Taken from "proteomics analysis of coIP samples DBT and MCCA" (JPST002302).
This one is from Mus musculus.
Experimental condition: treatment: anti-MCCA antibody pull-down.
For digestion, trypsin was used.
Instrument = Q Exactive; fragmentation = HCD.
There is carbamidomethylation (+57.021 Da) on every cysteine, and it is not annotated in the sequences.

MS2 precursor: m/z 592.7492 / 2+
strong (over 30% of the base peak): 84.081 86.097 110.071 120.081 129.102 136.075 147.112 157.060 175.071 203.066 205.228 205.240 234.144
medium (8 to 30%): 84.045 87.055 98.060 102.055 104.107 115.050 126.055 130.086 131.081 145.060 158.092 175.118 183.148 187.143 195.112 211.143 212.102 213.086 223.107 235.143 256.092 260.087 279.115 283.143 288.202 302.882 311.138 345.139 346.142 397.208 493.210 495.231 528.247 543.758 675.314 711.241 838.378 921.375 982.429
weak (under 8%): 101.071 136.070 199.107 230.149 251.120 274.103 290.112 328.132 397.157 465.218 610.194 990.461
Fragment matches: y1 +K at 147.11, y2 +S at 234.14, y3 +Y at 397.21, y4 +M at 528.25, y5 +F at 675.31, y6 +Y at 838.38, y8 +GS at 982.43, b2 +SD at 203.07, b3 +G at 260.09, y1-H2O at 129.10, y1-NH3 at 130.09, a2 at 175.07, K-NH3 immonium at 84.08, F immonium at 120.08, Y immonium at 136.08
Possible sequences:
1. SDGSYFMYSK (0.99)
PTMs: none
Chemical formula: C53H73N11O18S
Explained intensity: 43%
Cleavages seen: 8 of 9
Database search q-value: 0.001
Neutral mass: 1183.484 Da
Order taken from the database: S1-D2